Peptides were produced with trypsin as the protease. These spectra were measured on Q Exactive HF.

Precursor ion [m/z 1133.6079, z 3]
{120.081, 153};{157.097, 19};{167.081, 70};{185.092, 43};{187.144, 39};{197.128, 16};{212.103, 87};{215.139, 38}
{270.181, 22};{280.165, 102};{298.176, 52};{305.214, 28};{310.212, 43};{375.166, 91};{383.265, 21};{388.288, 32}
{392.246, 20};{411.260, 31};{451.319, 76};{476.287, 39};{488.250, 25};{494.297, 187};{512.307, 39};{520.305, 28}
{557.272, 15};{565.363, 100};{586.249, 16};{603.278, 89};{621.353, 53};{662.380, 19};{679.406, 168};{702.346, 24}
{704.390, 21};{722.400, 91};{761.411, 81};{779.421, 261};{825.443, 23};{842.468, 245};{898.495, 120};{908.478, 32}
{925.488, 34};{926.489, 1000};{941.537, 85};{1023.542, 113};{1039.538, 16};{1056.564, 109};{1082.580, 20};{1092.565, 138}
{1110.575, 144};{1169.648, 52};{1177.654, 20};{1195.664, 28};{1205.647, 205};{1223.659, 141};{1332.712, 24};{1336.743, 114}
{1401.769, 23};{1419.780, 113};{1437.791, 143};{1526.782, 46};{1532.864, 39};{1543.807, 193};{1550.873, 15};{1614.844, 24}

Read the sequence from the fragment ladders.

For precursor m/z 1133.6079 and charge 3+: neutral mass 3397.802 Da.

Reading the y ions from the C-terminus, with water plus a proton (19.018) as the start:
y1 451.319: +432.301 = K(+304.21)
y2 565.363: +114.044 = N
y3 679.406: +114.043 = N
y4 842.468: +163.062 = Y
y5 941.537: +99.069 = V
y6 1056.564: +115.027 = D
y7 1169.648: +113.084 = L/I
y8 1332.712: +163.064 = Y
y10 1543.807: +211.095 = a gap, perhaps N + P
y11 1614.844: +71.037 = A
The gap from the last y ion to the whole peptide (MH+) is 1783.97, which corresponds to a gap that this step does not resolve

b ions: N-terminus first, starting mass one proton (1.007):
b1 392.246: +391.239 = S with the terminal +304.21
b2 520.305: +128.059 = Q
b3 621.353: +101.048 = T
b4 722.400: +101.047 = T
b5 779.421: +57.021 = G
b6 926.489: +147.068 = F
b7 1023.542: +97.053 = P
b8 1110.575: +87.033 = S
b9 1223.659: +113.084 = L/I
b10 1336.743: +113.084 = L/I
b11 1437.791: +101.048 = T
b12 1550.873: +113.082 = L/I

Across the two ladders, b 1550.873 to the complement of y 1614.844: 234.10 = a gap, perhaps A + Y, or F + S, or H + P

Together the steps give (+304.21)-SQTTGFPSLLTL[234.10]A[211.095]YLDVYNNK(+304.21), with each open stretch written as its mass. Mass does not tell L from I, so L stands for either.

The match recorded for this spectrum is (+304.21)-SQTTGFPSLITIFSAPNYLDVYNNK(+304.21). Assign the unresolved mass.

FS accounts for the 234.10 gap (calc. 234.100).
PN accounts for the 211.095 gap (calc. 211.096).
Total: 3397.806 Da calculated, 3397.802 Da from the precursor.

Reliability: 99%
Peaks accounted for:
imm(F) 120.081
internal PS-CO 157.097
internal PS-H2O 167.081
internal PS 185.092
internal IT-CO 187.144
internal IT-H2O 197.128
internal PN 212.103
internal IT 215.139
internal PSL-H2O 280.165
internal PSL 298.176
intact tag 305.214
internal PNY 375.166
b1 392.246
internal PSLI 411.260
y1 451.319
internal PNYL 488.250
internal PSLIT 512.307
b2 520.305
y2 565.363
internal PNYLD 603.278
b3 621.353
y3-NH3 662.380
y3 679.406
internal PNYLDV 702.346
b4-H2O 704.390
b4 722.400
b5-H2O 761.411
b5 779.421
y4-NH3 825.443
y4 842.468
a6 898.495
b6-H2O 908.478
b6 926.489
y5 941.537
b7 1023.542
y6-NH3 1039.538
y6 1056.564
a8 1082.580
b8-H2O 1092.565
b8 1110.575
y7 1169.648
a9 1195.664
b9-H2O 1205.647
b9 1223.659
y8 1332.712
b10 1336.743
b11-H2O 1419.780
b11 1437.791
y10-NH3 1526.782
b12-H2O 1532.864
y10 1543.807
b12 1550.873
y11 1614.844